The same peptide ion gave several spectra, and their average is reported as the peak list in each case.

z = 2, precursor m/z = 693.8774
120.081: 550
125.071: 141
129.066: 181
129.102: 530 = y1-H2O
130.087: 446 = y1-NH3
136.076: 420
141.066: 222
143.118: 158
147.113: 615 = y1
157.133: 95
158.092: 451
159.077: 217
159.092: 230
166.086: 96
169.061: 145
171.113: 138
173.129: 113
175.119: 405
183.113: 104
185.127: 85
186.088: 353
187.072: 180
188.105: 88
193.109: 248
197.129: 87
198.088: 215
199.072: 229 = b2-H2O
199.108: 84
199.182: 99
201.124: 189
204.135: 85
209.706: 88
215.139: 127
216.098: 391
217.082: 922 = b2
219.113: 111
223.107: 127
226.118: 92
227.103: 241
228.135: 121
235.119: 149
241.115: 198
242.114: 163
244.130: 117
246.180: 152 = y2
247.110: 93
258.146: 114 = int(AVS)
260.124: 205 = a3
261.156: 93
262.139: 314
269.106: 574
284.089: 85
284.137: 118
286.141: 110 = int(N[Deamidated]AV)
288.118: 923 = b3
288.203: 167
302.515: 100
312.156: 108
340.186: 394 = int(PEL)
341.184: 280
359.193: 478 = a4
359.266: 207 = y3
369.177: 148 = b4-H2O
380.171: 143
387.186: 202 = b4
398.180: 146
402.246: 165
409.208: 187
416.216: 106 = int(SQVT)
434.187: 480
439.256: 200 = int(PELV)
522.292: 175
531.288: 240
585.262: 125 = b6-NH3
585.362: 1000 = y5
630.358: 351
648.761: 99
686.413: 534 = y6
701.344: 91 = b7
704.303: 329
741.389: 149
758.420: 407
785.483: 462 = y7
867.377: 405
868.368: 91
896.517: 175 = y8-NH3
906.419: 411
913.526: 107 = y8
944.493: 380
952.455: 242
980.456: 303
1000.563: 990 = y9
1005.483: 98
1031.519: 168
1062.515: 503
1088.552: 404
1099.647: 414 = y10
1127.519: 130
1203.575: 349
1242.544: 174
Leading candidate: TN[Deamidated]AVSQVTPELVK
Confidence: 99%
Lower-ranked matches: none
Elemental formula: C60H103N15O22 | Calculated mass: 1385.7402 Da | Share of listed intensity explained: 39% | Source protein: Outer membrane protein Slp (slp, P37194) | Position in protein: 176-188 | Order not shown by the fragments: T1-N2, P9-E10

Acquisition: Species of origin: Escherichia coli. For these spectra the fragmentation method was HCD.